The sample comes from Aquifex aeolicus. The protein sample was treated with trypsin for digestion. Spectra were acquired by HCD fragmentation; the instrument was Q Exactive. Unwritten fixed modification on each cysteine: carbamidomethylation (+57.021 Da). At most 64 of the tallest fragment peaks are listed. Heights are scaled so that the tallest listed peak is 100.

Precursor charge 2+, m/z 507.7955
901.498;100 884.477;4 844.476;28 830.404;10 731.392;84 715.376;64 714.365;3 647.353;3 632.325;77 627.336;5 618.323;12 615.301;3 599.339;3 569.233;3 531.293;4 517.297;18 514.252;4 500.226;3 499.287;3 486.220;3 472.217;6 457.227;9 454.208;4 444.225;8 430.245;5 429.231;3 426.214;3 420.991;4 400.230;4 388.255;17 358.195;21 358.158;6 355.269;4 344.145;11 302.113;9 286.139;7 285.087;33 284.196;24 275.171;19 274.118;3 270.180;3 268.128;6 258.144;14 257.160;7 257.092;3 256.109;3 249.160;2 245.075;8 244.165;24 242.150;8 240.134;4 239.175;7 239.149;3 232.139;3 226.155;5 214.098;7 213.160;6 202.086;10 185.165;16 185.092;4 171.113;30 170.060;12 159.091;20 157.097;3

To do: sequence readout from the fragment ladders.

Charge 2+ and m/z 507.7955 put the neutral mass of the precursor at 1013.576 Da.

Starting from water plus a proton (19.018), the y series reads from the C-terminus:
y2 275.171: +256.153 = perhaps K + Q (order unknown)
y3 388.255: +113.084 = L/I
y4 517.297: +129.042 = E
y5 632.325: +115.028 = D
y6 731.392: +99.067 = V
y7 844.476: +113.084 = L/I
y8 901.498: +57.022 = G
What remains between the final y ion and the whole peptide (MH+)? 113.09 = L/I

b ions in order from the N-terminus, measured from a proton (1.007):
b2 171.113: +170.106 = perhaps A + V, or G + L/I (order unknown)
b3 284.196: +113.083 = L/I
b? 627.336: +343.140 = an unresolved gap
Step from the final b ion to the whole peptide (MH+ - H2O): 369.24 = an unresolved gap

The steps fix LGLVDEL[256.153 Da], where a mass stands for residues that they leave open. L stands for leucine or isoleucine, which have the same mass.

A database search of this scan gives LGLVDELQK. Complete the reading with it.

256.153 = QK (calculated 256.154)
The peptide's calculated mass is 1013.576 Da.

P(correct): 0.99
Peak identities: 171.11 = b2, 185.17 = internal LV-CO, 213.16 = internal LV, 242.15 = internal LQ, 245.08 = internal DE, 257.16 = y2-H2O, 258.14 = y2-NH3, 270.18 = internal GLV, 275.17 = y2, 284.20 = b3, 344.15 = internal VDE, 358.16 = internal DEL, 388.26 = y3, 457.23 = internal LVDE, 486.22 = internal DELQ, 499.29 = y4-H2O, 517.30 = y4, 599.34 = a6, 615.30 = y5-NH3, 627.34 = b6, 632.33 = y5, 714.37 = y6-NH3, 731.39 = y6, 844.48 = y7, 884.48 = y8-NH3, 901.50 = y8
Probably mixed in: WDPSTWPK/2 at m/z 508.75, with 244.17 = y2, 302.11 = b2, 430.25 = y3, 531.29 = y4, 618.32 = y5, 715.38 = y6, 830.40 = y7